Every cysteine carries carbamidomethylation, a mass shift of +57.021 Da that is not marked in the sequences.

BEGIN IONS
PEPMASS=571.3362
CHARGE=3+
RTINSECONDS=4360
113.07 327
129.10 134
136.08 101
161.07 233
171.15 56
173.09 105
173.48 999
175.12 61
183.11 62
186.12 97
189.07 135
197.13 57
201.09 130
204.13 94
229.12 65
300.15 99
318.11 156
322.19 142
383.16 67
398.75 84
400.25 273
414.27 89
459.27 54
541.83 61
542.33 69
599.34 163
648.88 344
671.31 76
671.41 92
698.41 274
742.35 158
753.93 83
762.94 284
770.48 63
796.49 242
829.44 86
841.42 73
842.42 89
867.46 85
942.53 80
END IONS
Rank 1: KVGEAGTSVLVASVPVAK
Estimated confidence: 0.60
Next best: something unlisted (0.40)
Measured neutral mass: 1710.987 Da
Annotated peaks: y4 at 414.27, y7 at 671.41, y8 at 770.48, b9 at 829.44, b10 at 942.53, y1-18 at 129.10

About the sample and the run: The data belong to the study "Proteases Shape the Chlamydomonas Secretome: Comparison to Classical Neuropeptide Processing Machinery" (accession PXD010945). Material from Chlamydomonas reinhardtii was analysed. Conditions of this sample: material: soluble secretome of mating gametes; extract: SDS-PAGE gel slice, tryptic digest. Proteins were subjected to digestion with trypsin. Instrument: Orbitrap Fusion; fragmentation: HCD.